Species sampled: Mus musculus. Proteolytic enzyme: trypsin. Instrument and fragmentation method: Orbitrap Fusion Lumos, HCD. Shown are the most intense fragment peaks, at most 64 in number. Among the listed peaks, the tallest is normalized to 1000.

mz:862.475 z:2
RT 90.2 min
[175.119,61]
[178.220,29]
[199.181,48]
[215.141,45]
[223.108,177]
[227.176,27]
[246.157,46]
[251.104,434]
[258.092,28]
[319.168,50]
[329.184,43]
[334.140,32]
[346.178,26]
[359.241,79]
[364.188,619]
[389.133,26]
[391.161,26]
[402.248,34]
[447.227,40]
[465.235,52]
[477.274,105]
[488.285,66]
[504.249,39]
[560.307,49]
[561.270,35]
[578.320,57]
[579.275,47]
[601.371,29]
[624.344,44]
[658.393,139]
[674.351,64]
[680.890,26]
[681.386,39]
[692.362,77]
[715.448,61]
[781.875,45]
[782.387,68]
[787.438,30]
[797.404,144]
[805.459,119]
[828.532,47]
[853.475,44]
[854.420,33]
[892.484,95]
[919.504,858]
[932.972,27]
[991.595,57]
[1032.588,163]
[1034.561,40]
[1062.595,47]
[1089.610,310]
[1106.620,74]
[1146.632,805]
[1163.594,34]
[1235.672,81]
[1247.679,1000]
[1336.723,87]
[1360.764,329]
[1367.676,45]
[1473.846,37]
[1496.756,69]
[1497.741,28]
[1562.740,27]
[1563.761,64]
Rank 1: SYIITGGLGGFGLELAR
Assignment confidence: firm
Competing matches: none found
Modifications: none
Formula: C79H126N20O23
Matched intensity: 67%
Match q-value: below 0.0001
Source protein: Fatty acid synthase (Fasn, P19096)
Protein positions: 1879-1895
Neutral mass: 1722.935 Da
Order not fixed by the main ion series: S1-Y2, L8-F11
Annotation:
y1	175.119
y2	246.157
y3	359.241
y4	488.285
y5	601.371
y6	658.393
y10	1032.588
y11	1089.610
y12	1146.632
y13	1247.679
y13++	624.344
y14	1360.764
y14++	680.890
y15	1473.846
b2	251.104
b3	364.188
b4	477.274
b5	578.320
b7	692.362
b3-H2O	346.178
b5-H2O	560.307
b7-H2O	674.351
b8-H2O	787.438
a2	223.108
precursor-H2O++	853.475
int(II-CO)	199.181
int(IT)	215.141
int(II)	227.176
int(ITGG)	329.184
int(FGLE)	447.227
y14++ isotope	681.386
Looks chimeric with: MPC(cam)TEDYLSLILNR, charge 2, m/z 862.93; its peaks: b3 389.133, y3 402.248, y6 715.448, y7 828.532, y8 991.595, y9 1106.620, y10 1235.672, y11 1336.723, y12 1496.756